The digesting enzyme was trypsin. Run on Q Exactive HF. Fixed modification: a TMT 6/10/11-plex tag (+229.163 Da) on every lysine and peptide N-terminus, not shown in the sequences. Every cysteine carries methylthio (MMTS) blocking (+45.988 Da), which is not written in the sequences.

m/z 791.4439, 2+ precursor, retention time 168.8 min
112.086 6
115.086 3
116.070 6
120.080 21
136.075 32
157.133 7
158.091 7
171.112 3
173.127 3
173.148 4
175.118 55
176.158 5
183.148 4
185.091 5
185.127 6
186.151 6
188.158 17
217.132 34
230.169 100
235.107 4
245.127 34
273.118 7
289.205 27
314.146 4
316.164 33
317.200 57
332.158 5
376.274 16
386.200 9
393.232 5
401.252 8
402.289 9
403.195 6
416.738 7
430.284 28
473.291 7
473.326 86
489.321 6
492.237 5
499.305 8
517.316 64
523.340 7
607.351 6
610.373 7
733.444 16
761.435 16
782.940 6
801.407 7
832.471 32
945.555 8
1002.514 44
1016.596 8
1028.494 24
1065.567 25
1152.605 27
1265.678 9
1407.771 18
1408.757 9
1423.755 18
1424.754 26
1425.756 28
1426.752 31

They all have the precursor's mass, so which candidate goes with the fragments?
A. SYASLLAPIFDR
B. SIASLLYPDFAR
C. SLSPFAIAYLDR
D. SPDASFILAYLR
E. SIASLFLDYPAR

Choice C, SLSPFAIAYLDR. How many b and y ions does each candidate match? 4 for A, 7 for B, 12 for C, 4 for D and 6 for E.

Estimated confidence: 99%
Fragment assignments: [(112.09, "immonium R-NH3"), (120.08, "immonium F"), (136.08, "immonium Y"), (157.13, "internal-AI-CO"), (158.09, "y1-NH3"), (175.12, "y1"), (185.09, "internal-SP"), (185.13, "internal-AI"), (217.13, "internal-PF-CO"), (230.17, "whole tag"), (235.11, "internal-AY"), (245.13, "internal-PF"), (273.12, "y2-NH3"), (289.21, "a1"), (314.15, "internal-SPF-H2O"), (316.16, "internal-PFA"), (317.20, "b1"), (332.16, "internal-SPF"), (386.20, "y3-NH3"), (402.29, "a2"), (403.20, "internal-SPFA"), (430.28, "b2"), (489.32, "a3"), (499.31, "b3-H2O"), (517.32, "b3"), (733.44, "a5"), (761.44, "b5"), (832.47, "b6"), (945.56, "b7"), (1016.60, "b8"), (1065.57, "y9"), (1152.61, "y10"), (1265.68, "y11"), (1407.77, "b11")]